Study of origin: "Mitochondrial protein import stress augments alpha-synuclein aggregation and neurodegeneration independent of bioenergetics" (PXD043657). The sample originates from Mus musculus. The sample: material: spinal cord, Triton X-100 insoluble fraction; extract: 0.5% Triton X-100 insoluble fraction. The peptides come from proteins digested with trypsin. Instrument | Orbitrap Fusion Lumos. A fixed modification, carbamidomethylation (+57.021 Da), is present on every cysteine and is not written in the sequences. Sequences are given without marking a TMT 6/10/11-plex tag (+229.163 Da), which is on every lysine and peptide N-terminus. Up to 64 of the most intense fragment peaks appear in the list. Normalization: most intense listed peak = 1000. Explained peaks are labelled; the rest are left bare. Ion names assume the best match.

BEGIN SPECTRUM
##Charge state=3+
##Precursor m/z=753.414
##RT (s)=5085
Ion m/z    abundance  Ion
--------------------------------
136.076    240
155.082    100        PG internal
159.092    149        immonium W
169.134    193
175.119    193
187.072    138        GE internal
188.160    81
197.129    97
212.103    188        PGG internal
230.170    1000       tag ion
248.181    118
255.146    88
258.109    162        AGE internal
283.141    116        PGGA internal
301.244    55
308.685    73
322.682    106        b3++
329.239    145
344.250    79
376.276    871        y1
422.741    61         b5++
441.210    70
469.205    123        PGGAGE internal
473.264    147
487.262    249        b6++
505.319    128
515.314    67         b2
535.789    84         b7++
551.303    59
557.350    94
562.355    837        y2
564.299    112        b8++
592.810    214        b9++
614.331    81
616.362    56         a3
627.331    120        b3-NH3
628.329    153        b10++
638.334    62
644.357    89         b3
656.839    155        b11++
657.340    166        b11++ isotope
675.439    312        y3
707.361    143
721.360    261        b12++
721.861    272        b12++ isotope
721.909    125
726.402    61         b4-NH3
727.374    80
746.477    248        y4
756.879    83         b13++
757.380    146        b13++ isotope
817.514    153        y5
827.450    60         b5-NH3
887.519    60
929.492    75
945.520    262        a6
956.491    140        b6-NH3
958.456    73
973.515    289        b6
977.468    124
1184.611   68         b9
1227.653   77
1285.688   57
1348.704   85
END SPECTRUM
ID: REEVTEPGGAGEAALWK
Chance of being right: 99%
Modifications: only the fixed ones
Calculated monoisotopic mass: 2257.2108 Da
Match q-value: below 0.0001
Taxon: Mus musculus
Measured neutral mass: 2257.220 Da
Order not fixed by the main ion series: R1-E2, V4-T5